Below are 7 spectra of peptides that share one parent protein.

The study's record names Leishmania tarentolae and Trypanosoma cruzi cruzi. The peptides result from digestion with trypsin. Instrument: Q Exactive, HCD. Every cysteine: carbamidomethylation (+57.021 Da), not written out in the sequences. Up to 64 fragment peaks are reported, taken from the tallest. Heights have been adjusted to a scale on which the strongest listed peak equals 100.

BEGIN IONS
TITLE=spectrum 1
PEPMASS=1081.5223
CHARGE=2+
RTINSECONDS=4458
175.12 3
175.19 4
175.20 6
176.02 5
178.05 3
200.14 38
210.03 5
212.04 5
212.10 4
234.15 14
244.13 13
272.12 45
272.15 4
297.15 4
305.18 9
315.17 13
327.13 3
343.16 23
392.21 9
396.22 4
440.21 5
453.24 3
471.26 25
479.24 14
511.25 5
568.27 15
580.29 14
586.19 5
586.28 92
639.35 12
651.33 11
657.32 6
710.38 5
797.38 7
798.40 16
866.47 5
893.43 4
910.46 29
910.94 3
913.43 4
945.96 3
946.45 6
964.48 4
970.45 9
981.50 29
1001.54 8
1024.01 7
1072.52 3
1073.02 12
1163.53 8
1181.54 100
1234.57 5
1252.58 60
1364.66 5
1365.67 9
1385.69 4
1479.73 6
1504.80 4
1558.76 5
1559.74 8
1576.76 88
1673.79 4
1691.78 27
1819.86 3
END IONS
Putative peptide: DGVAKDPNIAPNGDFATSSASK (secure, 99%)
Fragment ions:
200.14: int. AK
212.10: int. PN
234.15: y2
244.13: a3
272.12: b3
305.18: y3
315.17: a4
327.13: int. DPN
343.16: b4
392.21: y4
396.22: int. PNIA
440.21: int. DPNI
453.24: b5-H2O
471.26: b5
479.24: y5
568.27: b6-H2O
580.29: y6
586.28: b6
651.33: y7
797.38: b8
798.40: y8
893.43: b9-NH3
910.46: b9
913.43: y9
945.96: y19 2+
964.48: b10-NH3
970.45: y10
981.50: b10
1024.01: y21 2+
1072.52: precursor-H2O 2+
1073.02: precursor-NH3 2+
1163.53: y12-H2O
1181.54: y12
1234.57: y13-H2O
1252.58: y13
1364.66: b14
1365.67: y14
1558.76: y16-H2O
1559.74: y16-NH3
1576.76: y16
1673.79: y17-H2O
1691.78: y17

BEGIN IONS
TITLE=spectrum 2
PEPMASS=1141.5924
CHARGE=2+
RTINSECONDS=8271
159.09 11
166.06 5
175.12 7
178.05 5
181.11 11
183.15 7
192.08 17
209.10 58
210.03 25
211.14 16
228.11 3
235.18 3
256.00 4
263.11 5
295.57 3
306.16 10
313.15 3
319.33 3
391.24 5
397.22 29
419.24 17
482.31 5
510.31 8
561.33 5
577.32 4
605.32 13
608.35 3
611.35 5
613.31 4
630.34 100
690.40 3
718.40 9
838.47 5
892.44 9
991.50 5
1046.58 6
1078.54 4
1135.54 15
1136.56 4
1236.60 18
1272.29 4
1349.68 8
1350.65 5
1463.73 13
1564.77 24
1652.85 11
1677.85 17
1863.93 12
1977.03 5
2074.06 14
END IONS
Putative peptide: AHPLWITNLTGSVFDPLNMR (secure, 99%)
Fragment ions:
159.09: immonium W
175.12: y1
181.11: a2
183.15: int. PL-CO
209.10: b2
211.14: int. PL
306.16: b3
391.24: a4
397.22: int. PLW
419.24: b4
510.31: int. PLWI
577.32: a5
605.32: b5
611.35: int. PLWIT
613.31: y5-NH3
630.34: y5
718.40: b6
892.44: y7
991.50: y8
1046.58: b9
1078.54: y9
1135.54: y10
1236.60: y11
1349.68: y12
1463.73: y13
1564.77: y14
1652.85: b15
1677.85: y15
1863.93: y16
1977.03: b18
2074.06: y18

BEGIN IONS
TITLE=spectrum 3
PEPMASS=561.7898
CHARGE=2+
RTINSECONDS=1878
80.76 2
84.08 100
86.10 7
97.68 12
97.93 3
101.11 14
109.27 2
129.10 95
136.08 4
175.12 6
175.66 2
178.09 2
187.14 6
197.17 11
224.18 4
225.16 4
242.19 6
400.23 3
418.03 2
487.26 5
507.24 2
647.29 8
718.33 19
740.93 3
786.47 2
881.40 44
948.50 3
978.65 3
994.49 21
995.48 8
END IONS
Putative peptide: KLYACSPQR (secure, 99%)
Fragment ions:
84.08: immonium K-NH3
86.10: immonium L/I
101.11: a1
136.08: immonium Y
175.12: y1
224.18: b2-H2O
225.16: b2-NH3
242.19: b2
400.23: y3
487.26: y4
647.29: y5
718.33: y6
881.40: y7
994.49: y8

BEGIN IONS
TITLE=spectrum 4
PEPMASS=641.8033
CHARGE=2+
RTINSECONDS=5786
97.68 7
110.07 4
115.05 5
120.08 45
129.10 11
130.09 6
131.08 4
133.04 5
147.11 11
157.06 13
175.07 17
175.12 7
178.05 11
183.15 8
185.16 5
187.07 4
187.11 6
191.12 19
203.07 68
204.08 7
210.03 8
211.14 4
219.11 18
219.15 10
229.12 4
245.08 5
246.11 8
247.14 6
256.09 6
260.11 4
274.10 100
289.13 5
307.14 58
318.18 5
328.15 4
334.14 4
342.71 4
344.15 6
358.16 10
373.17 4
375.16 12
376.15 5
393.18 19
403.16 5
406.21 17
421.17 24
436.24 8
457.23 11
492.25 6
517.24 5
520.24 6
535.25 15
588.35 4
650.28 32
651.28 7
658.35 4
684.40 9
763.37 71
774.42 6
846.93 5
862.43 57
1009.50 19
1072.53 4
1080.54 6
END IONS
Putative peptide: SDAFVIDEVCK (secure, 99%)
Fragment ions:
120.08: immonium F
129.10: y1-H2O
130.09: y1-NH3
133.04: immonium C(cam)
147.11: y1
175.07: a2
187.07: int. DA
191.12: int. AF-CO
203.07: b2
219.11: int. AF
219.15: int. FV-CO
229.12: int. ID
245.08: int. DE
246.11: a3
247.14: int. FV
256.09: b3-H2O
260.11: int. VC
274.10: b3
289.13: y2-H2O
307.14: y2
318.18: int. AFV
334.14: int. DAF
344.15: int. DEV
358.16: int. IDE
393.18: a4
403.16: b4-H2O
406.21: y3
421.17: b4
457.23: int. VIDE
492.25: a5
517.24: y4-H2O
520.24: b5
535.25: y4
650.28: y5
763.37: y6
862.43: y7
1009.50: y8
1080.54: y9

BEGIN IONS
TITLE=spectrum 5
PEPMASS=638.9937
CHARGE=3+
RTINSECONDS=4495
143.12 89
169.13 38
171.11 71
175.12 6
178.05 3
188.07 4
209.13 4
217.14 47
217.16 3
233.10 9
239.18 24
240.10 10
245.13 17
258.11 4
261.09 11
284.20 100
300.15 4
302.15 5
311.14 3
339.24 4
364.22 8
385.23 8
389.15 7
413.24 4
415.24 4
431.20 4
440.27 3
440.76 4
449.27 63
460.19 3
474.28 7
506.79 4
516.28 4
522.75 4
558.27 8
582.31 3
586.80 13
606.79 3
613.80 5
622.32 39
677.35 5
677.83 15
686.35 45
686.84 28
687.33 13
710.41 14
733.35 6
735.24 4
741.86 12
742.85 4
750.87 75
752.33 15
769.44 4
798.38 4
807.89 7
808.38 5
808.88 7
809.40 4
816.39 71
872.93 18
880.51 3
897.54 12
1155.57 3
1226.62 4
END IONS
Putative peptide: GLLMEQACDGIPRGNRK (secure, 99%)
Fragment ions:
143.12: a2
171.11: b2
217.14: int. LM-CO
233.10: int. ME-CO
240.10: int. EQ-H2O
245.13: int. LM
258.11: int. EQ
261.09: int. ME
284.20: b3
364.22: y6 2+
389.15: int. MEQ
415.24: b4
440.76: y8-NH3 2+
449.27: y8 2+
460.19: int. MEQA
474.28: y4
506.79: y9 2+
586.80: y10 2+
613.80: y11-NH3 2+
622.32: y11 2+
677.35: y12-H2O 2+
677.83: y12-NH3 2+
686.35: y12 2+
710.41: y6-NH3
741.86: y13-H2O 2+
750.87: y13 2+
816.39: y14 2+
872.93: y15 2+
880.51: y8-NH3
897.54: y8
1155.57: y10-NH3
1226.62: y11-NH3

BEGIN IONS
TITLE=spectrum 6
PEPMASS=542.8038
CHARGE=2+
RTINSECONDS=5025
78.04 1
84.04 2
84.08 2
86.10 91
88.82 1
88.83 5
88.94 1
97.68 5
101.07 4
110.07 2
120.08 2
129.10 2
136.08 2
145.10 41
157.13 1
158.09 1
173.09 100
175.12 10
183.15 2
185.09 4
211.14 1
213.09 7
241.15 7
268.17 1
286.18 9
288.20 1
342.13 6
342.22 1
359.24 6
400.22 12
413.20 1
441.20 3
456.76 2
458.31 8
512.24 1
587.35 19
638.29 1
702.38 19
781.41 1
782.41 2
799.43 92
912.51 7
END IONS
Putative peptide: TALPDEVALR (secure, 99%)
Fragment ions:
84.04: immonium E-H2O
86.10: immonium L/I
145.10: a2
158.09: y1-NH3
173.09: b2
175.12: y1
183.15: int. LP-CO
185.09: int. PD-CO
211.14: int. LP
213.09: int. PD
268.17: b3-H2O
286.18: b3
288.20: y2
342.13: int. PDE
342.22: y3-NH3
359.24: y3
400.22: y7 2+
441.20: int. PDEV
456.76: y8 2+
458.31: y4
512.24: int. PDEVA
587.35: y5
702.38: y6
781.41: y7-H2O
782.41: y7-NH3
799.43: y7
912.51: y8

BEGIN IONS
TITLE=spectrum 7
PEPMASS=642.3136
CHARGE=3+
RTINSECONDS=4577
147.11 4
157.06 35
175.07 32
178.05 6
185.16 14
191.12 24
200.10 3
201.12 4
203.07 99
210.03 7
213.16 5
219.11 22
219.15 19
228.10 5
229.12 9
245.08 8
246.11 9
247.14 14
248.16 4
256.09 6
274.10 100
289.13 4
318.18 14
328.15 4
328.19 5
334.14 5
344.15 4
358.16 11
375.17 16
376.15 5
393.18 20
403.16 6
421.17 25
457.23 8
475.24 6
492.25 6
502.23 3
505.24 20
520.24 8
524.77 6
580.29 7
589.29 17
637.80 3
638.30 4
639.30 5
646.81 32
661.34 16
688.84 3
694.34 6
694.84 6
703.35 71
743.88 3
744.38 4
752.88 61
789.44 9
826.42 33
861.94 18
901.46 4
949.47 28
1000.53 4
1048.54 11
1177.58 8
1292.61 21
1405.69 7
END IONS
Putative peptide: SDAFVIDEVCKRPCTK (secure, 99%)
Fragment ions:
147.11: y1
175.07: a2
185.16: int. VI-CO
191.12: int. AF-CO
201.12: int. ID-CO
203.07: b2
213.16: int. VI
219.11: int. AF
219.15: int. FV-CO
229.12: int. ID
245.08: int. DE
246.11: a3
247.14: int. FV
248.16: y2
256.09: b3-H2O
274.10: b3
289.13: int. CK
318.18: int. AFV
328.19: int. VID
334.14: int. DAF
344.15: int. DEV
358.16: int. IDE
393.18: a4
403.16: b4-H2O
421.17: b4
457.23: int. VIDE
475.24: y7 2+
492.25: a5
502.23: b5-H2O
505.24: y4
520.24: b5
524.77: y8 2+
580.29: y9-H2O 2+
589.29: y9 2+
637.80: y10-H2O 2+
638.30: y10-NH3 2+
646.81: y10 2+
661.34: y5
694.34: y11-H2O 2+
694.84: y11-NH3 2+
703.35: y11 2+
743.88: y12-H2O 2+
744.38: y12-NH3 2+
752.88: y12 2+
789.44: y6
826.42: y13 2+
861.94: y14 2+
949.47: y7
1048.54: y8
1177.58: y9
1292.61: y10
1405.69: y11

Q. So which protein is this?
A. [acyl-carrier-protein] S-malonyltransferase (LtaPh_3535100, A0A640KTC9, Leishmania tarentolae).

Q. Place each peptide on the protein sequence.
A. SDAFVIDEVCK (61-71), SDAFVIDEVCKRPCTK (61-76), GLLMEQACDGIPRGNRK (163-179), KLYACSPQR (179-187), DGVAKDPNIAPNGDFATSSASK (278-299), TALPDEVALR (370-379), AHPLWITNLTGSVFDPLNMR (396-415).

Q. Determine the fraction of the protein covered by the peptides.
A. Coverage: 93 of 532 residues, 17%.